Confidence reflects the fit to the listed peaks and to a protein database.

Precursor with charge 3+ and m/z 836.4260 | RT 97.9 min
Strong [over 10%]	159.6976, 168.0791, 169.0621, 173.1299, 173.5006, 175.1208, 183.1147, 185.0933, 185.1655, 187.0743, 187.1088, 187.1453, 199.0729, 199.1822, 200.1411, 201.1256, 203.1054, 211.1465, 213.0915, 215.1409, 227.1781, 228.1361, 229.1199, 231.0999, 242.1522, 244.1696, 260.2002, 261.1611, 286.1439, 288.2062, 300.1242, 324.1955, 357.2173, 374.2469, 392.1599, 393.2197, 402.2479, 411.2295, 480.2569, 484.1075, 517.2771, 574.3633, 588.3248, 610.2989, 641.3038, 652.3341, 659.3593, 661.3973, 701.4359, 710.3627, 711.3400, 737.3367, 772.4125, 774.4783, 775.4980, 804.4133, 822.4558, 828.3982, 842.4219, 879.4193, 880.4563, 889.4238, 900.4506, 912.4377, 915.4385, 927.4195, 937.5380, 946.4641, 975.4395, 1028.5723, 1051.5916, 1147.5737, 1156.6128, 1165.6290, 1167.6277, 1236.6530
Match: (pyro)-QVLSSETTTLNNANNYLSTVNIK, 99%
Elemental formula: C107H175N29O40 | Precursor mass error: +0.4 ppm | Backbone bonds with an ion: 10 of 22 | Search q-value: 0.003 | Precursor neutral mass: 2506.256 Da
Peak assignments:
183.11,a(2)
260.20,y(2)
324.20,b(3)
357.22,y(3)-NH3
374.25,y(3)
392.16,internal NNY
393.22,b(4)-H2O
411.23,b(4)
480.26,b(5)-H2O
574.36,y(5)
661.40,y(6)
774.48,y(7)
912.44,b(9)-H2O
937.54,y(8)
1051.59,y(9)
1165.63,y(10)

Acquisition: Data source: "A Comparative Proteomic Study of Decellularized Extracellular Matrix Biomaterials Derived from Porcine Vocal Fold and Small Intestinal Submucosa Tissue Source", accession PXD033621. The analysed material came from Sus scrofa. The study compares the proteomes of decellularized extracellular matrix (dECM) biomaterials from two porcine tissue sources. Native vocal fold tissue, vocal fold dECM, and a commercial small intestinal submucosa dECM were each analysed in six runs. Experimental condition: material: small intestinal submucosa; treatment: decellularized (commercial). The digesting enzyme was trypsin. What were the spectra measured on? Orbitrap Fusion.